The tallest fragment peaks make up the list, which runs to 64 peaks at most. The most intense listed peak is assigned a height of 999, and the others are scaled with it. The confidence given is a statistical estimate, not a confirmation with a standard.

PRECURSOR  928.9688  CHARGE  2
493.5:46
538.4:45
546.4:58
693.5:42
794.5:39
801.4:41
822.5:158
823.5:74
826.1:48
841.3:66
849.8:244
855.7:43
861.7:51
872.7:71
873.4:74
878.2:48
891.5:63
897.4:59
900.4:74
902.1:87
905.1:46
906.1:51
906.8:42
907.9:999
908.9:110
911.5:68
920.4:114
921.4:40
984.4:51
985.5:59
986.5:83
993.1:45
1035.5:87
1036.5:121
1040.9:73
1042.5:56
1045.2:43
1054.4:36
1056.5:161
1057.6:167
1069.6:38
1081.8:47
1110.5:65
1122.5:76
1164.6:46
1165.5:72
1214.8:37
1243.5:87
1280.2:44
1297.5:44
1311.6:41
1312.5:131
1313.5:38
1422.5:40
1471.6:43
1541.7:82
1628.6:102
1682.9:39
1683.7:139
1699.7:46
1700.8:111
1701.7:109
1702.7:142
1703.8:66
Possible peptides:
  (+229.16)-STQFEYAWC(+125.05)LVR | 0.90
Mods: a TMT 6/10/11-plex tag on the N-terminus and N-ethylmaleimide on C9 | Monoisotopic mass: 1855.9130 Da | Bonds covered: 6 of 11 | Protein match: Mitochondrial fission 1 protein (Fis1, Q9CQ92) | Location: 33-44 | Protein's organism: Mus musculus | Precursor neutral mass: 1855.923 Da
Fragment matches: y5 801.4, y7 1035.5, y8 1164.6, y9 1311.6, b3 546.4, b4 693.5, b5 822.5, b6 985.5, b7 1056.5, b11 1682.9, a5 794.5, b5+i 823.5

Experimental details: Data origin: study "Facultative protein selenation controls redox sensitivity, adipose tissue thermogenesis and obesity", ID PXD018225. The analysed material came from Mus musculus. The sample was digested using trypsin. The fragmentation method was CID, and the measurements were made on LTQ Orbitrap Velos. The fragment scans are low resolution (about ±0.5 m/z).